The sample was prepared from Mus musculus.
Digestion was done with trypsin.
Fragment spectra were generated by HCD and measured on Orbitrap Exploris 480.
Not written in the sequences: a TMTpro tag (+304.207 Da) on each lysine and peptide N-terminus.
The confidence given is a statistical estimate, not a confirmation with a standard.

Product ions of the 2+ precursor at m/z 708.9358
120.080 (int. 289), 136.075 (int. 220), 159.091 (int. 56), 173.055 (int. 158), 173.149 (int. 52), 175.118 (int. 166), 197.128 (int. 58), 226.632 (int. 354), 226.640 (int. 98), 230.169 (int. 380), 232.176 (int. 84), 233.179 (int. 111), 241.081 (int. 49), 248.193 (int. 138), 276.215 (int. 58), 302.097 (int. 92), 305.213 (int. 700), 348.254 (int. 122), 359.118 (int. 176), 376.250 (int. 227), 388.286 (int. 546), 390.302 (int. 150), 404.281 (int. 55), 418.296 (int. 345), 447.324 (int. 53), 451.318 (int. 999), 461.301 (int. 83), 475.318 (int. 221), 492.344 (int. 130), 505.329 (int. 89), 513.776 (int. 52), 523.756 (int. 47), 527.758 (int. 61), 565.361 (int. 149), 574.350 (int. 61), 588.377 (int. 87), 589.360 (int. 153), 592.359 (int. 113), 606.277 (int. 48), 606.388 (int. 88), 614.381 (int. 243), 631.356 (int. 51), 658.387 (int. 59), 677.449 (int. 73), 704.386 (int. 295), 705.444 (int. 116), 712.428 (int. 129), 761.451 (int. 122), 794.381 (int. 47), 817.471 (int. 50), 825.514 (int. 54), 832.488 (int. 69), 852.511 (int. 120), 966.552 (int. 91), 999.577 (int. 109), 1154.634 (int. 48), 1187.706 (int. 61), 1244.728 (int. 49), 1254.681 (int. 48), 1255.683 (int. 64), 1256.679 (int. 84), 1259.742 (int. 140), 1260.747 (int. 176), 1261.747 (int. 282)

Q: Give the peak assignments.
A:
- 451.318: y1
- 305.213: cleaved tag
- 418.296: b1
- 120.080: immonium F
- 390.302: a1
- 565.361: y2
- 712.428: y3
- 852.511: b5
- 705.444: b4
- 592.359: b3
- 999.577: y6
- 966.552: b6
- 505.329: b2
- 677.449: a4
- 574.350: b3-H2O
- 825.514: y4

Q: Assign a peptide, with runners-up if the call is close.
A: LSSLFNK
Posterior probability: 99%
Other possibilities: n/a